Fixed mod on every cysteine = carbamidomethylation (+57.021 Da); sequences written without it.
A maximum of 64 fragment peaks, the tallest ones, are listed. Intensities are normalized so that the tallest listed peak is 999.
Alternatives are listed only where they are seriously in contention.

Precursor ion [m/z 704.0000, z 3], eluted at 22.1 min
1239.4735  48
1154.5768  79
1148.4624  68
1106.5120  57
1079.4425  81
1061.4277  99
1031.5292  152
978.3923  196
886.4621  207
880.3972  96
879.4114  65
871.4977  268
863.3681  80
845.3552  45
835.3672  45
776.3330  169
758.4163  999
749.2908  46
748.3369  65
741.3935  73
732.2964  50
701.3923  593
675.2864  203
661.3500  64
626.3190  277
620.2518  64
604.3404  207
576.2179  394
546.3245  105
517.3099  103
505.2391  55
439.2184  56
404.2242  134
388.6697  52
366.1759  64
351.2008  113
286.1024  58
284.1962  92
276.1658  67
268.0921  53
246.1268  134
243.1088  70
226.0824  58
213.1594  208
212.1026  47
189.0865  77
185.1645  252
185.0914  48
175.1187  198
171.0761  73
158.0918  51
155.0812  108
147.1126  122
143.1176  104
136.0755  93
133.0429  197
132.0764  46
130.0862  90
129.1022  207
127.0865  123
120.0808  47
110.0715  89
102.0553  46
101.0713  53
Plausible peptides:
1. GRSCDVTSN(deam)TCLGPSIQTR - probable
2. GRSCDVTSNTCLGPSIQTR at M+1 - unlikely
The extra dalton could be deamidation or an isotope peak.
Modified residues: deamidation on N9 | Elemental formula: C82H140N28O33S2 | Explained intensity: 62% | Bonds covered: 14 of 18 | Source protein: Thrombospondin-2 (THBS2, P35442) | Precursor neutral mass: 2108.978 Da | Order taken from the database: G1-D5
Peak identities (top candidate): 101.0713 (imm(Q)), 127.0865 (internal GP-CO), 133.0429 (imm(C(cam))), 155.0812 (internal GP), 158.0918 (y1-NH3), 171.0761 (internal TS-H2O), 175.1187 (y1), 185.0914 (internal PS), 189.0865 (internal TS), 276.1658 (y2), 351.2008 (y6++), 388.6697 (b7++), 404.2242 (y3), 517.3099 (y4), 576.2179 (b5), 604.3404 (y5), 675.2864 (b6), 701.3923 (y6), 741.3935 (y7-NH3), 748.3369 (a7), 758.4163 (y7), 776.3330 (b7), 835.3672 (a8), 845.3552 (b8-H2O), 863.3681 (b8), 871.4977 (y8), 978.3923 (b9), 1031.5292 (y9), 1061.4277 (b10-H2O), 1079.4425 (b10), 1239.4735 (b11)

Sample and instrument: This one is from Homo sapiens. The sample: material: cell culture supernatant; extract: secreted protein fraction; treatment: interleukin 1-beta; method: data-dependent LC-MS/MS, Q Exactive, label-free. The peptides come from proteins digested with trypsin. Fragmented by HCD.